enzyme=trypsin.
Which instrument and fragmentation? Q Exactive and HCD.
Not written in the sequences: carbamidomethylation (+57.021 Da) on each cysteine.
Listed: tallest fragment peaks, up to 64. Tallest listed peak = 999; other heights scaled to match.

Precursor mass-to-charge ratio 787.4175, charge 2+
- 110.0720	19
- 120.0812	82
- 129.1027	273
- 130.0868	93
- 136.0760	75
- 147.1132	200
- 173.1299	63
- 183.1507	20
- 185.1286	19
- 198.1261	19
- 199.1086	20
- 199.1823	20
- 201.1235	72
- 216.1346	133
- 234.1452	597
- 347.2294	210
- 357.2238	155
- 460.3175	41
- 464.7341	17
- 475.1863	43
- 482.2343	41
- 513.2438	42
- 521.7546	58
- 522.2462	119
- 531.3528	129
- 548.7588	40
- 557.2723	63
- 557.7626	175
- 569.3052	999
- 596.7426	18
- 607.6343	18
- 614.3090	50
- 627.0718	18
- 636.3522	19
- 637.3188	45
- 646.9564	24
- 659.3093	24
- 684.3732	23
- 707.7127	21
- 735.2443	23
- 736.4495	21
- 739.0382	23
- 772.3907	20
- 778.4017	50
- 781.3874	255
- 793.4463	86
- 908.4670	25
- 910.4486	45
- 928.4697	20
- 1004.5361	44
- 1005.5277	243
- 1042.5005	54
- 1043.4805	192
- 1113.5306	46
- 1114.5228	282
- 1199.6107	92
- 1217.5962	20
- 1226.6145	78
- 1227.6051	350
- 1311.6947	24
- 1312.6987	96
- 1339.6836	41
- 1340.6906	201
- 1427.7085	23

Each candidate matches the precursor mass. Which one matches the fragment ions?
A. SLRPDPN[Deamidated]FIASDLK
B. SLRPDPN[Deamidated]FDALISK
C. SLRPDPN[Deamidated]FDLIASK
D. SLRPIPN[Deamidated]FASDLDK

B.

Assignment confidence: high, 99%
Peaks accounted for:
ion	m/z
imm F	120.0812
y1-H2O	129.1027
y1-NH3	130.0868
y1	147.1132
a2	173.1299
internal-AL	185.1286
b2	201.1235
y2-H2O	216.1346
y2	234.1452
y3	347.2294
b3	357.2238
y4	460.3175
b8++	464.7341
internal-DPN[Deamidated]F	475.1863
b9-H2O++	513.2438
b9++	522.2462
y5	531.3528
b10-H2O++	548.7588
b10++	557.7626
b5	569.3052
b11++	614.3090
internal-PN[Deamidated]FDAL	659.3093
parent-H2O++	778.4017
b7	781.3874
y7	793.4463
y8	908.4670
b8-H2O	910.4486
y9	1005.5277
b9	1043.4805
b10	1114.5228
y11-H2O	1199.6107
y11	1217.5962
b11	1227.6051
a12	1312.6987
b12	1340.6906
b13	1427.7085